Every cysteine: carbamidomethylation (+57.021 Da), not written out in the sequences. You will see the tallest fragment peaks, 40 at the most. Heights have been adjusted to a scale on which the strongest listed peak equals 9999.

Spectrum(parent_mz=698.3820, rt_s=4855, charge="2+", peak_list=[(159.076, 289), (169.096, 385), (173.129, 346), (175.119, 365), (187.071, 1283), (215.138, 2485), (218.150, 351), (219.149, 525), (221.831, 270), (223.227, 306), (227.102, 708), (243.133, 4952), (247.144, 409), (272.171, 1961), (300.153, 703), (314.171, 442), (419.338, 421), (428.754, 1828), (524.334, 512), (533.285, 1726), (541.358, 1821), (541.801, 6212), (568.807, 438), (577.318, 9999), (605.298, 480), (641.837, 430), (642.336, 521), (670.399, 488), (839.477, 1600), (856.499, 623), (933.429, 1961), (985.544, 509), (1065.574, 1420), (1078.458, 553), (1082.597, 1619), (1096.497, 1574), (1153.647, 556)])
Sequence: LEAPESVELRPR, 99%
Mods: none; Chemical formula: C60H102N18O20; Calculated mass: 1394.7518 Da; Intensity explained: 80%; Bonds covered: 9 of 11; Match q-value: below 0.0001; Protein: Resistance-Nodulation-Cell Division (RND) multidrug efflux membrane fusion protein MexE (mexE, Q9I0Y9); Residues: 59-70; Observed mass: 1394.749 Da
Explained peaks:
ion	m/z
y1+	175.119
y2+	272.171
y4+	541.358
y5+	670.399
y7+	856.499
y7++	428.754
y8+	985.544
y9+	1082.597
y9++	541.801
y10++	577.318
y11++	641.837
b2+	243.133
b3+	314.171
y4-NH3+	524.334
y7-NH3+	839.477
y9-NH3+	1065.574
y9-NH3++	533.285
y10-NH3++	568.807
a2+	215.138
internal AP	169.096
internal PE	227.102
y11++ iso1	642.336

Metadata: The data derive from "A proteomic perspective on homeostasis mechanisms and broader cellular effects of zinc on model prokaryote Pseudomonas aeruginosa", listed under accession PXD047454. The material is from Pseudomonas aeruginosa PAO1. Experimental condition: material: cells; medium: M9 minimal medium; time: 16 h (mid-log phase). Protein cleavage by trypsin. Instrument for these spectra: Q Exactive.